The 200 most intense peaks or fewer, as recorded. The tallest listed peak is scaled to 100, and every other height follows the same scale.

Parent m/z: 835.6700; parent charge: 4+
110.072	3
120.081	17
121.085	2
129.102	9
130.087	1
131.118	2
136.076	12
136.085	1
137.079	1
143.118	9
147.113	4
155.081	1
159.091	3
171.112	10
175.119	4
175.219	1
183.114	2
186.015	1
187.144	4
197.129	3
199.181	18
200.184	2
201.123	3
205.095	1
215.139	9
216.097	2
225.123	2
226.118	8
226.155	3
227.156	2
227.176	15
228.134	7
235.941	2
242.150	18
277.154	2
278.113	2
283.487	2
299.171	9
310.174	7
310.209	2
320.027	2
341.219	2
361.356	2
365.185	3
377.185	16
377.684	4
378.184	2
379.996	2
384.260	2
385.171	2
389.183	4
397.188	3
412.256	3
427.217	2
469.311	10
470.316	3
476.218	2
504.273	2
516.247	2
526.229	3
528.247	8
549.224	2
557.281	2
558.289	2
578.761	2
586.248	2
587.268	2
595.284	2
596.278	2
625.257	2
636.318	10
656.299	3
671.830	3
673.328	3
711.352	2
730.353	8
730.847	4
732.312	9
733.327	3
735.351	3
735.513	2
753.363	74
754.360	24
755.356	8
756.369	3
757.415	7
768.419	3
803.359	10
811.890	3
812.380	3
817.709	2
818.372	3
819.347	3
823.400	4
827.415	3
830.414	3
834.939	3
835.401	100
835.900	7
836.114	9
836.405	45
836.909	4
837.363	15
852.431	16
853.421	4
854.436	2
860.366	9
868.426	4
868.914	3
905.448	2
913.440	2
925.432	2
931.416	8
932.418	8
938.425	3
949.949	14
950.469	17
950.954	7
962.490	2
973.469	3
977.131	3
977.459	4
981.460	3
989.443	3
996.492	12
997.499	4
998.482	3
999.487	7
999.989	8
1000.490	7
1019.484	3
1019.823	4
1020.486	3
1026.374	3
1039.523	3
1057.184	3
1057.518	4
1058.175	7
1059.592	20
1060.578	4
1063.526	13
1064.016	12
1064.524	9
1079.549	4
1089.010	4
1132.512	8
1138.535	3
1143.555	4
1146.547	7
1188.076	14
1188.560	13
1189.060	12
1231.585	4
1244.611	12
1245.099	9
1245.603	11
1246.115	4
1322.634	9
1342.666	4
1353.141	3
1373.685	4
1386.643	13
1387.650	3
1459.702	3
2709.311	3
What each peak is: y1 +K = 147.113; y3 +SM = 365.185; y4 +Y = 528.247; y5 +Q = 656.299; y6 +P = 753.363; y6²⁺ = 377.185; y7 +V = 852.431; y10 +GGI = 1079.549; y13 +GDA = 1322.634; y14 +H = 1459.702; y14²⁺ = 730.353; y15²⁺ +Y = 811.890; y16²⁺ +I = 868.426; y17²⁺ +Y = 949.949; y18²⁺ +V = 999.487; y20²⁺ +GA = 1063.526; y29³⁺ = 1019.484; y30³⁺ +I = 1057.184; b2 +VA = 171.112; b4 +IG = 341.219; b5 +A = 412.256; b10 = 996.492; b11 +F = 1143.555; b13²⁺ +AG = 636.318; b14 +A = 1342.666; b14²⁺ = 671.830; b19³⁺ = 673.328; b24²⁺ = 1188.076; b25²⁺ +I = 1244.611; y1-H2O = 129.102; y1-NH3 = 130.087; y6-H2O = 735.351; y15-NH3²⁺ = 803.359; a2 = 143.118; a5 = 384.260; internal-VP = 197.129; internal-PQ = 226.118; internal-PK = 226.155; internal-GAV = 228.134; internal-AIG = 242.150; internal-YI = 277.154; internal-AGAV = 299.171; internal-PQY = 389.183; H immonium = 110.072; F immonium = 120.081; Y immonium = 136.076; F immonium M+1 = 121.085; Y immonium M+1 = 137.079; y6²⁺ M+1 = 377.684; y6²⁺ M+2 = 378.184; y6 M+1 = 754.360; b10 M+1 = 997.499; y18²⁺ M+1 = 999.989; y18²⁺ M+2 = 1000.490; y29³⁺ M+1 = 1019.823; y30³⁺ M+1 = 1057.518
Best match: VAIGAPKEDDFAGAVYIYHGDAGGIVPQYSMK
ID confidence: very strong, 99%
Mods: none; Elemental formula: C152H227N37O46S; Theoretical neutral mass: 3338.6282 Da; Precursor error: +6.8 ppm; Intensity explained: 41%; Source protein: Integrin alpha-9 (ITGA9, Q13797); Organism: Homo sapiens; Precursor neutral mass: 3338.651 Da; Order not fixed by the main ion series: V1-A2, P6-D10, G20-A22, S30-M31

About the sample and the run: Species of origin: Homo sapiens. Fragmented by HCD.